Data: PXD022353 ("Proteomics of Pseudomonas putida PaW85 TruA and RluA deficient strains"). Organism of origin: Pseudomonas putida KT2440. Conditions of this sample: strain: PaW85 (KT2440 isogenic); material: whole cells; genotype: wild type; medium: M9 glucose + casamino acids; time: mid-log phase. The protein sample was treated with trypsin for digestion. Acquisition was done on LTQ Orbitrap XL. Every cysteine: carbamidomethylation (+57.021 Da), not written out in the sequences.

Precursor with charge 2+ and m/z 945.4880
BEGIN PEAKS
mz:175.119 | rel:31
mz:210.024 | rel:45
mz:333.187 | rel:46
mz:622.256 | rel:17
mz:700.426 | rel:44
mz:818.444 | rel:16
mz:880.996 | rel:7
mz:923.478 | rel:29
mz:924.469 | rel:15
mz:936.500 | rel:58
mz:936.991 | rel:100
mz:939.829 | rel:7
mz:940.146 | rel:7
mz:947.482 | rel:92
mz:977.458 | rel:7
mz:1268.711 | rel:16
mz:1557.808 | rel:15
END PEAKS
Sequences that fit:
  SVTINRLELLECEGTR (90%)
Molecular formula: C78H136N24O28S | Theoretical neutral mass: 1888.9677 Da | Precursor error: -3.3 ppm | Intensity explained: 53% | Bonds covered: 4 of 15 | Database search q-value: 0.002 | Organism: Pseudomonas putida
What each peak is: 175.119 (y1) | 333.187 (y3) | 622.256 (y5) | 936.500 (p-H2O²⁺) | 936.991 (p-NH3²⁺) | 977.458 (y8) | 1268.711 (b11) | 1557.808 (b13)